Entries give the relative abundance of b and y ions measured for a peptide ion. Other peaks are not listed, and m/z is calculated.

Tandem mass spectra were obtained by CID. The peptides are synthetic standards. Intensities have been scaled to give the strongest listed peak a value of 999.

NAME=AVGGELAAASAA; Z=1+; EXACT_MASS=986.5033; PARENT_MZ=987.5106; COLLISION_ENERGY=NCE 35
m/z	relative abundance	ion
598.320	110	b7
669.357	268	b8
740.394	585	b9
817.405	37	y10
827.426	475	b10
898.463	999	b11
$$$$

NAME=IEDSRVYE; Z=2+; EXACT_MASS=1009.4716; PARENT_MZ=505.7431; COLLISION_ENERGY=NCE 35
m/z	relative abundance	ion
148.060	50	y1
243.134	350	b2
311.124	210	y2
350.685	20	b6^2+
358.161	60	b3
410.192	20	y3
432.217	160	b7^2+
449.201	20	y7^2+
566.293	20	y4
601.294	50	b5
653.325	100	y5
700.362	300	b6
768.352	999	y6
863.426	280	b7
897.395	130	y7
$$$$

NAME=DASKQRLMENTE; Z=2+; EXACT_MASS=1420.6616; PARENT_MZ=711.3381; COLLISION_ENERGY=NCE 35
m/z	relative abundance	ion
249.108	100	y2
274.103	20	b3
363.151	80	y3
400.225	60	b7^2+
402.198	30	b4
446.713	10	y7^2+
465.745	40	b8^2+
492.194	90	y4
530.257	200	b5
574.790	180	y9^2+
587.288	380	b10^2+
618.306	440	y10^2+
623.234	130	y5
637.812	450	b11^2+
653.825	999	y11^2+
686.358	180	b6
736.318	30	y6
799.442	290	b7
892.419	300	y7
930.483	629	b8
1020.478	420	y8
1059.525	519	b9
1148.573	40	y9
1173.568	120	b10
1235.605	30	y10
1274.616	20	b11
$$$$

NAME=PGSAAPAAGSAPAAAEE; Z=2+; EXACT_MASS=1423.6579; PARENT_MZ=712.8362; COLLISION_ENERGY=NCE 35
m/z	relative abundance	ion
242.114	10	b3
277.103	70	y2
313.151	50	b4
348.140	70	y3
384.188	310	b5
419.177	50	y4
481.241	30	b6
490.214	30	y5
552.278	140	b7
587.267	959	y6
623.315	450	b8
658.304	290	y7
680.336	789	b9
745.336	50	y8
767.368	290	b10
802.358	380	y9
838.405	999	b11
873.395	170	y10
935.458	10	b12
944.432	20	y11
1006.495	130	b13
1041.485	440	y12
1077.532	260	b14
1112.522	70	y13
1148.569	320	b15
1277.612	40	b16
$$$$

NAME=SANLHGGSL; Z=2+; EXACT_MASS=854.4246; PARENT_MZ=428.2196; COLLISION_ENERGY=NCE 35
m/z	relative abundance	ion
132.102	90	y1
159.076	280	b2
219.134	100	y2
273.119	60	b3
290.646	10	b6^2+
319.156	10	b7^2+
333.177	100	y4
349.185	240	y7^2+
362.672	70	b8^2+
384.704	140	y8^2+
386.203	60	b4
470.236	180	y5
523.262	190	b5
580.284	10	b6
583.320	230	y6
637.305	160	b7
697.363	999	y7
724.337	390	b8
768.400	30	y8
$$$$

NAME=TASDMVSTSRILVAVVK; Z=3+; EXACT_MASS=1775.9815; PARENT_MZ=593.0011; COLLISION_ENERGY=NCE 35
m/z	relative abundance	ion
173.092	20	b2
506.192	10	b5
515.355	20	y5
518.740	20	b10^2+
543.356	30	y10^2+
575.282	30	b11^2+
586.872	200	y11^2+
628.439	30	y6
636.406	130	y12^2+
701.926	80	y13^2+
741.523	20	y7
759.440	110	y14^2+
802.956	999	y15^2+
838.474	40	y16^2+
$$$$